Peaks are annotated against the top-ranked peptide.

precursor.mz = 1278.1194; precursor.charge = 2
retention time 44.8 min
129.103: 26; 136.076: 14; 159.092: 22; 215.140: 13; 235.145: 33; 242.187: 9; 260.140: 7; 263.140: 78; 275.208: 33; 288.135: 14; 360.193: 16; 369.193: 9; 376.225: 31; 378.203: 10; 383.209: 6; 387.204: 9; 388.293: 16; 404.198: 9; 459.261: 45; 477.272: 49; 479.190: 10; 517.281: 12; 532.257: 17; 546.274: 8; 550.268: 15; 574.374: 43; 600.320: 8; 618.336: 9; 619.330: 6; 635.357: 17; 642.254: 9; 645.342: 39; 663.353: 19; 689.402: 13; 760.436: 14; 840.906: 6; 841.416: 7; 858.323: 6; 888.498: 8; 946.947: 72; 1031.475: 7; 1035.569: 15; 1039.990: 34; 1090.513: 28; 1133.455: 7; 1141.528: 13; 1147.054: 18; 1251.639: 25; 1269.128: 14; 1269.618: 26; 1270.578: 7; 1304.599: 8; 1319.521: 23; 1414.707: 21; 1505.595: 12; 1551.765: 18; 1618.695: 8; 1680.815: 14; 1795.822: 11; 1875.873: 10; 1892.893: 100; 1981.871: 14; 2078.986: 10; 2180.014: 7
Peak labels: 275.21 (y2), 388.29 (y3), 574.37 (y4), 689.40 (y5), 760.44 (y6), 888.50 (y7), 1035.57 (y8), 1251.64 (y10), 1414.71 (y11), 1551.77 (y12), 1680.82 (y13), 840.91 (y13²⁺), 1892.89 (y15), 946.95 (y15²⁺), 2078.99 (y16), 1039.99 (y16²⁺), 2180.01 (y17), 1090.51 (y17²⁺), 1147.05 (y18²⁺), 263.14 (b2), 376.23 (b3), 477.27 (b4), 663.35 (b5), 1141.53 (b9), 1304.60 (b10), 1981.87 (b16), 129.10 (y1-H2O), 1875.87 (y15-NH3), 1031.48 (y16-NH3²⁺), 459.26 (b4-H2O), 645.34 (b5-H2O), 235.15 (a2), 635.36 (a5), 1269.13 (parent-H2O²⁺), 1269.62 (parent-NH3²⁺), 215.14 (internal-IT), 242.19 (internal-LK), 260.14 (internal-TW-CO), 288.14 (internal-TW), 360.19 (internal-YIT-H2O), 378.20 (internal-YIT), 479.19 (internal-PDEH), 642.25 (internal-PDEHY), 136.08 (immonium Y), 159.09 (immonium W)
Rank 1: VYITWPDEHYSEFQADWLKK, 99%
Protein's organism: Homo sapiens
Precursor neutral mass: 2554.224 Da

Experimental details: Source species: Homo sapiens. The proteins underwent trypsin digestion. Peptides were fragmented with HCD.